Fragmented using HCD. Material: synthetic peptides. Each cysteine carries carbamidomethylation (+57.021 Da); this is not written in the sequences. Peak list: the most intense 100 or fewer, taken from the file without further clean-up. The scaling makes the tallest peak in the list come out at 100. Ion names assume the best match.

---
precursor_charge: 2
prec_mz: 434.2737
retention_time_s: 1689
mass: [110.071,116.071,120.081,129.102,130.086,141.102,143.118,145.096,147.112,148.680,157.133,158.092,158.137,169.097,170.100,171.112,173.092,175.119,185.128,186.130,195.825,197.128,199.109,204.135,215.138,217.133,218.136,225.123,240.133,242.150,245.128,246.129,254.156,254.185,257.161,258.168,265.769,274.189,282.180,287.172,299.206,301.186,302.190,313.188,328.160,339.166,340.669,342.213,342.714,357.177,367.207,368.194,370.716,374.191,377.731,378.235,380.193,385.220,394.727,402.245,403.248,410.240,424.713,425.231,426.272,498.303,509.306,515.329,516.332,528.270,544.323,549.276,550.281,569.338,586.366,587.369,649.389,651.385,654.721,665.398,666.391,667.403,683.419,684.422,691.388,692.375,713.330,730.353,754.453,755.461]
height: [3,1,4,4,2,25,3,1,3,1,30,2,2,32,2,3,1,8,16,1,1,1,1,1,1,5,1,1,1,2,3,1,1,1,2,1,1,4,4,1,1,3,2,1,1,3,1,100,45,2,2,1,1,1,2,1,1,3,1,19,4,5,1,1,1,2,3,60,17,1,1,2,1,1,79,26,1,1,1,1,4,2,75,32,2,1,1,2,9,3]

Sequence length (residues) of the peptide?
A total of 8 residues.

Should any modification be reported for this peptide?
No reportable modification.

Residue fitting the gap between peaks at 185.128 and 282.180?
Gap 97.052: proline (P), residue mass 97.053.

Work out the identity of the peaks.
y1 (175.119) | y2 (274.189) | y3 (402.245) | y4 (515.329) | y4^2 (258.168) | y5 (586.366) | y6 (683.419) | y6^2 (342.213) | y7 (754.453) | y7^2 (377.731) | b2 (185.128) | b3 (282.180) | y1-17 (158.092) | y2-17 (257.161) | y3-17 (385.220) | y4-17 (498.303) | y5-17 (569.338) | y6-17 (666.391) | a2 (157.133) | a3 (254.185) | internal AP-28 (141.102) | internal AP (169.097) | internal APA (240.133) | internal IQ (242.150) | internal AIQ (313.188) | internal PAIQ (410.240) | internal PAIQV (509.306) | a2+i (158.137) | internal AP+i (170.100) | b2+i (186.130) | y6^2+i (342.714) | y7^2+i (378.235) | y3+i (403.248) | y4+i (516.332) | y5+i (587.369) | y6+i (684.422) | y7+i (755.461)

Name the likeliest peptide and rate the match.
IAPAIQVR
Match probability: 0.99

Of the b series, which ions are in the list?
b2 and b3.